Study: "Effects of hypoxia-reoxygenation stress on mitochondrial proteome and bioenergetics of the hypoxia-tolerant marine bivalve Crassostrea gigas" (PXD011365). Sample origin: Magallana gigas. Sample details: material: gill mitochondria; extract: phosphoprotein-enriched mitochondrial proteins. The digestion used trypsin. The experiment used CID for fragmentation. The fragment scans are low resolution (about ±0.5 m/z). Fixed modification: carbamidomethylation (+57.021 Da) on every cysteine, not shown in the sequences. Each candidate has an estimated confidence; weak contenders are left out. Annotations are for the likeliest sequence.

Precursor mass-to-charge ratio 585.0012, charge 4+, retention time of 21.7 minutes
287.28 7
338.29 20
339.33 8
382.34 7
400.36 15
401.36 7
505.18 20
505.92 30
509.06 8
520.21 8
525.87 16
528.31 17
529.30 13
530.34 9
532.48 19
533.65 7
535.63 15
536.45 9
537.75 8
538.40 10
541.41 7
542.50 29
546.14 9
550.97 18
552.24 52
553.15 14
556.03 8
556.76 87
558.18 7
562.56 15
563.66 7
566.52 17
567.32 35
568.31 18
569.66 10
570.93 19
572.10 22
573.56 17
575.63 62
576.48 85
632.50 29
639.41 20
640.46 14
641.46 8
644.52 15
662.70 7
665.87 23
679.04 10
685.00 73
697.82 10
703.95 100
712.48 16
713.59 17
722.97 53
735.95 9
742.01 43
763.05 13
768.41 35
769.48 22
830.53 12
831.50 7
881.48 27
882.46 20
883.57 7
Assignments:
- 550.97: y10²⁺
- 632.50: y11²⁺ +Y
- 712.48: y12²⁺ +C
- 763.05: y13²⁺ +T
- 509.06: y13³⁺
- 703.95: y19³⁺
- 722.97: y20³⁺ +G
- 742.01: y21³⁺ +G
- 400.36: b7
- 537.75: b12²⁺
- 685.00: y18³⁺ or b9
Sequence: GGGGGGGREQTCYNCGESGHIAR
Certainty: 0.99
Monoisotopic mass: 2335.9771 Da | Error: -0.6 ppm | Cleavages seen: 8 of 22 | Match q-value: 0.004 | From protein: CCHC-type domain-containing protein (A0A8W8M8M9) | Organism: Magallana gigas | Cleavage: one end was not made by the enzyme | Order taken from the database: R8-Q10, N14-R23